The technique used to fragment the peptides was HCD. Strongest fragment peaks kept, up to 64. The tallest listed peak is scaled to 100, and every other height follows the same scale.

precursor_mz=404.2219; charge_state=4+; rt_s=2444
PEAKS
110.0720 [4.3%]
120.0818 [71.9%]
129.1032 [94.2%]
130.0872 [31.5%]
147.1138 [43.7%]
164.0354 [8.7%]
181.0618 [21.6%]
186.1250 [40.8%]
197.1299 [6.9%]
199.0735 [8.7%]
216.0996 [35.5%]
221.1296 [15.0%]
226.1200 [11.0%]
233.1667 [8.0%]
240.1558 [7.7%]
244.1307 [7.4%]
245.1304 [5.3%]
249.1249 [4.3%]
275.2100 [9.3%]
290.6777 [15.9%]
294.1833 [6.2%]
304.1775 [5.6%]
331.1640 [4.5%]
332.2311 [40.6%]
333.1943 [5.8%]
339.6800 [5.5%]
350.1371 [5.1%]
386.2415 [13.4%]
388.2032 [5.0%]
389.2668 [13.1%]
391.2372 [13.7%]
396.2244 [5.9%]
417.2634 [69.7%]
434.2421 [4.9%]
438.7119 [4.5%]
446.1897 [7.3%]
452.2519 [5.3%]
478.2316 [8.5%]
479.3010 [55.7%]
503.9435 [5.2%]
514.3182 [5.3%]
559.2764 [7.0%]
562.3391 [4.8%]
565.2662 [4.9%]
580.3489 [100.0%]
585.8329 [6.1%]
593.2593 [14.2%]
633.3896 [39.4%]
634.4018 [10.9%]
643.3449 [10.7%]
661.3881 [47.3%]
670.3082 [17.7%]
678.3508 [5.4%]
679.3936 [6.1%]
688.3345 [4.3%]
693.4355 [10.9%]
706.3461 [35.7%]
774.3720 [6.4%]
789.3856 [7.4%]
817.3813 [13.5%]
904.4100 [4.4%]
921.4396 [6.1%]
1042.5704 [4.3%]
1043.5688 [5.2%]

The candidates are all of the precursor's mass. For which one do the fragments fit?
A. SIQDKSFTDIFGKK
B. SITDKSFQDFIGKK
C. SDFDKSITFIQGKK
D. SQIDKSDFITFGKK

Pick D, SQIDKSDFITFGKK.

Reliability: 99%
Peak assignments: 120.0818 (imm F); 129.1032 (y1-H2O); 130.0872 (y1-NH3); 147.1138 (y1); 186.1250 (internal GK); 199.0735 (b2-NH3); 216.0996 (b2); 221.1296 (internal TF-CO); 240.1558 (y4 2+); 244.1307 (internal DK); 249.1249 (internal TF); 275.2100 (y2); 290.6777 (y5 2+); 331.1640 (internal DKS); 332.2311 (y3); 333.1943 (internal FGK); 350.1371 (internal SDF); 434.2421 (internal TFGK); 446.1897 (internal DKSD); 478.2316 (internal KSDF); 479.3010 (y4); 562.3391 (y5-H2O); 580.3489 (y5); 585.8329 (y10 2+); 643.3449 (y11 2+); 693.4355 (y6); 774.3720 (b7); 904.4100 (b8-NH3); 921.4396 (b8); 1042.5704 (y9); 1043.5688 (y9 isotope)